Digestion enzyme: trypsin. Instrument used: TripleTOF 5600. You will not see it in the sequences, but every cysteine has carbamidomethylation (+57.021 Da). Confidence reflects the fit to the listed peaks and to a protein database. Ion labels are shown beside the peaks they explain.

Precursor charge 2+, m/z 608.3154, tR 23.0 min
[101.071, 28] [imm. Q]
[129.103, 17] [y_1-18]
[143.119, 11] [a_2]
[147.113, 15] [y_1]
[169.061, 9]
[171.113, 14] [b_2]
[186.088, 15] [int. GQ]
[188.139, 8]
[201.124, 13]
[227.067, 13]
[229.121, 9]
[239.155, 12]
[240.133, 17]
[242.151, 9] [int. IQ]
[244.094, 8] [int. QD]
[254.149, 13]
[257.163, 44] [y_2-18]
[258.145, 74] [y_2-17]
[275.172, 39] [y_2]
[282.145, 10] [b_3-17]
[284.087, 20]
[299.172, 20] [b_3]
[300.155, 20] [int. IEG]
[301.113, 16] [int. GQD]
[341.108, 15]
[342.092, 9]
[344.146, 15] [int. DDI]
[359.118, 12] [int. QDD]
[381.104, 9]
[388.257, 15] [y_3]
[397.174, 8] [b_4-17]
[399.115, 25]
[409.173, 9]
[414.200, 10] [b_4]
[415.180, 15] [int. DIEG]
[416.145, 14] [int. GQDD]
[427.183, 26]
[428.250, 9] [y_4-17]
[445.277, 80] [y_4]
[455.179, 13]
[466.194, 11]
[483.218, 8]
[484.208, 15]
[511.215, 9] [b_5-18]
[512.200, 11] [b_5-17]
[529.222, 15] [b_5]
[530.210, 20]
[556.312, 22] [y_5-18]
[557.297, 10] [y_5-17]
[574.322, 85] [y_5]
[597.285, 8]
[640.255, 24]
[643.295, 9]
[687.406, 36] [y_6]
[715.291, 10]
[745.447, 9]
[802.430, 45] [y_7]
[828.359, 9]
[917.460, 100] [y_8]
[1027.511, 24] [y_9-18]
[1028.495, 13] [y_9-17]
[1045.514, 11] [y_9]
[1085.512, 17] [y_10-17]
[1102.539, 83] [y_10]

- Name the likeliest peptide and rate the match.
  LGQDDIEGIQK, probability 99%